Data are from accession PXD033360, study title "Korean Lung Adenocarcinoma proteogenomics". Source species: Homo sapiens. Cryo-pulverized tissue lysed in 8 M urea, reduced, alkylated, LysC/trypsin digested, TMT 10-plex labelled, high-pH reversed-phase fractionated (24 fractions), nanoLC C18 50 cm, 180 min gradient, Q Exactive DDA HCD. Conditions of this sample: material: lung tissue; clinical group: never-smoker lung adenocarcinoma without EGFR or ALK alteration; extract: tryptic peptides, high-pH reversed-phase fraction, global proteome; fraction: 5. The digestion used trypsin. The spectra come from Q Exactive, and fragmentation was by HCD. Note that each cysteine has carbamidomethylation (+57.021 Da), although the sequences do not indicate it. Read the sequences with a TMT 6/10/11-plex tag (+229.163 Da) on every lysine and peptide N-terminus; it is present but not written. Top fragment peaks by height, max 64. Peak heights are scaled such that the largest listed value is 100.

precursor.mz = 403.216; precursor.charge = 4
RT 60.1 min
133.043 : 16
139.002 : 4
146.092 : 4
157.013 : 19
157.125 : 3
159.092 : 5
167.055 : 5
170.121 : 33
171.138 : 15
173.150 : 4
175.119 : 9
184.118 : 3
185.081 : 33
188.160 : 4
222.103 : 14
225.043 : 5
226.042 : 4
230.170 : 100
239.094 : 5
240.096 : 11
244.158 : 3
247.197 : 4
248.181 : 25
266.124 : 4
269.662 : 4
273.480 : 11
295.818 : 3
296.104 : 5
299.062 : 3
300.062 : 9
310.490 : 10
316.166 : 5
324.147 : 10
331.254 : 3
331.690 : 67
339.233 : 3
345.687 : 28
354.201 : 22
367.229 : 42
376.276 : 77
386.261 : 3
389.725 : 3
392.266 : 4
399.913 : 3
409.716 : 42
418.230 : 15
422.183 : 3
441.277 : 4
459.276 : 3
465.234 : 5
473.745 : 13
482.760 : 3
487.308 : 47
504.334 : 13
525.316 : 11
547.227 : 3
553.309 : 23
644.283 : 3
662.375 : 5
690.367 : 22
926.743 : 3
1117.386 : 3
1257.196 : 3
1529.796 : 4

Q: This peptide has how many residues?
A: Residue count: 8.

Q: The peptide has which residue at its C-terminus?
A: Lysine, i.e. K.

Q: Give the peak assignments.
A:
- tag ion, 230.170
- y1, 376.276
- y2-NH3, 487.308
- b1, 367.229
- b4++, 409.716
- b3++, 345.687
- b2, 553.309
- b3, 690.367
- imm(C(cam)), 133.043
- b5++, 473.745
- y2, 504.334
- b4+++, 273.480
- a2, 525.316
- WH internal, 324.147
- b5-NH3++, 465.234
- b5+++, 316.166
- a3, 662.375
- imm(W), 159.092
- HQ internal, 266.124
- a1, 339.233
- b1++, 184.118
- y2-NH3++, 244.158

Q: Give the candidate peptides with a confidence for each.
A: HWHQQCQK (very strong)

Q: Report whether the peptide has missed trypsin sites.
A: Zero.

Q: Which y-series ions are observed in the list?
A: y1 and y2.

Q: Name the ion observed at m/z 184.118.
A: The identity of the m/z 184.118 peak is b1++: the first residue (H), charge 2+.

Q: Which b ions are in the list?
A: b1, b2, b3, b4 and b5.